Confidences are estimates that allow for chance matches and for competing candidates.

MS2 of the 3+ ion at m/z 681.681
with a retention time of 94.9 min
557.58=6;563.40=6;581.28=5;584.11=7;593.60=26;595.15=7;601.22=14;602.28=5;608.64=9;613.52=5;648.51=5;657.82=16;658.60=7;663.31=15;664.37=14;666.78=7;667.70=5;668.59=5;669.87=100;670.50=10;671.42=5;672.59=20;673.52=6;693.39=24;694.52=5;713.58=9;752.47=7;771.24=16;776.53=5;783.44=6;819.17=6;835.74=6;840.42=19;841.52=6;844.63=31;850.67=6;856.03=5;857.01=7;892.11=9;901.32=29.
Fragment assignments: 693.39: y6, 840.42: y7, 771.24: y13 2+, 844.63: y14 2+, 901.32: y15 2+, 601.22: y15 3+, 892.11: b15 2+ or y15-H2O 2+, 694.52: y6 13C, 841.52: y7 13C
Peptide: EIIFNNEKNTFN[Deamidated]GFLNK
Estimated confidence: 80%
Other contenders: EIIFNNEKNTFNGFLN[Deamidated]K 10%
These differ only in where the modification sits.
From protein: MutT/nudix family protein (NWMN_1571, A0A0H3KGZ4)
Protein's organism: Staphylococcus aureus

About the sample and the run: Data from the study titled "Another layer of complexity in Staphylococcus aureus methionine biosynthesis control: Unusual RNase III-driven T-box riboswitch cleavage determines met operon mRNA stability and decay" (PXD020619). The sample was prepared from Staphylococcus aureus subsp. aureus str. Newman. Peptides were produced with trypsin as the protease. Tandem mass spectra were obtained by CID. Fragments were measured at unit resolution, so match them within 0.5 m/z.